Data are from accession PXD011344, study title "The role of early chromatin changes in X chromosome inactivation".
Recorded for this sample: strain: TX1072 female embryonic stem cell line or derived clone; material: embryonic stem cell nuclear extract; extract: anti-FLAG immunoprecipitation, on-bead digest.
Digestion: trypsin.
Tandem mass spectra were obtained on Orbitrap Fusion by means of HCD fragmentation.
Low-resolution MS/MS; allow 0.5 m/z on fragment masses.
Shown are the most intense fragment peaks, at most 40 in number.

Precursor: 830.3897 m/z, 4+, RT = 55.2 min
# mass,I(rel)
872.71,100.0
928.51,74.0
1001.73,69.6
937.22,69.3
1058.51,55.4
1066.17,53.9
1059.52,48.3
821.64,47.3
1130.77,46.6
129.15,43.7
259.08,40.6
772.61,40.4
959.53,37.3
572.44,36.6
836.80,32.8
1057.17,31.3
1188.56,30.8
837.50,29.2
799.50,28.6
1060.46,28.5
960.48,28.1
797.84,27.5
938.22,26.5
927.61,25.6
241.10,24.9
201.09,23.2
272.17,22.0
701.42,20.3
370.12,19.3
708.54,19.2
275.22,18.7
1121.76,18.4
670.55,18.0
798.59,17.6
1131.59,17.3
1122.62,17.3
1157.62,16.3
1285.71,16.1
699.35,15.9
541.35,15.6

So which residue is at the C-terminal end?
K, lysine.

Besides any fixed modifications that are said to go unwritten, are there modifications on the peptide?
None.

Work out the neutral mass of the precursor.
3317.530 Da, from (m/z − 1.00728) × 4.

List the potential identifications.
IKAEVEEEMEEEEAEEEQVVEEEPTVKK
Confidence: secure
Could also be: none in contention

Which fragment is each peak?
y1-H2O 129.15, y2 275.22, b5 541.35, y5 572.44, b6 670.55, y6 701.42, y13(2+) 772.61, y20(3+) 797.84, b7 799.50, y14(2+) 836.80, y15(2+) 872.71, b8 928.51, y16(2+) 937.22, y8 959.53, y8 isotope 960.48, y17(2+) 1001.73, y18-H2O(2+) 1057.17, y9 1058.51, y18(2+) 1066.17, y19(2+) 1130.77, y10 1157.62, b10 1188.56, y11 1285.71